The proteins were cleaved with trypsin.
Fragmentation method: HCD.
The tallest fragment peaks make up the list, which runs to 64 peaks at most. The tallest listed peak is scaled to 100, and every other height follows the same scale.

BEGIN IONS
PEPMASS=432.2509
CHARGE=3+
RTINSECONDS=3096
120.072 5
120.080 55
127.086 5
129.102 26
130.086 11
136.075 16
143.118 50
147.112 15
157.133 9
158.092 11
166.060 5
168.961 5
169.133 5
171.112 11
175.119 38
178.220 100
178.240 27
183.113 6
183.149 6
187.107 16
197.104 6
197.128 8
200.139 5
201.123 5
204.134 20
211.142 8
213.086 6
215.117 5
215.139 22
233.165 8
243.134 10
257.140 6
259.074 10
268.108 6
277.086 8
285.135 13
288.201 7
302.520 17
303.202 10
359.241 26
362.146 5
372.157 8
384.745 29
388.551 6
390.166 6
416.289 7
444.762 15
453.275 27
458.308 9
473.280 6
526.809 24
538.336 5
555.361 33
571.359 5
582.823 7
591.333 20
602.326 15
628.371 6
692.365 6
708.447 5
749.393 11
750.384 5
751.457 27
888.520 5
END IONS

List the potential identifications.
LEFHGRPLLGR 99%

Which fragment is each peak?
120.080: immonium F; 158.092: y1-NH3; 175.119: y1; 215.117: y2-NH3; 215.139: a2; 243.134: b2; 302.520: y8 3+; 384.745: y7 2+; 444.762: y8-NH3 2+; 453.275: y8 2+; 458.308: y4; 526.809: y9 2+; 538.336: y5-NH3; 555.361: y5; 591.333: y10 2+; 751.457: y7-NH3; 888.520: y8-NH3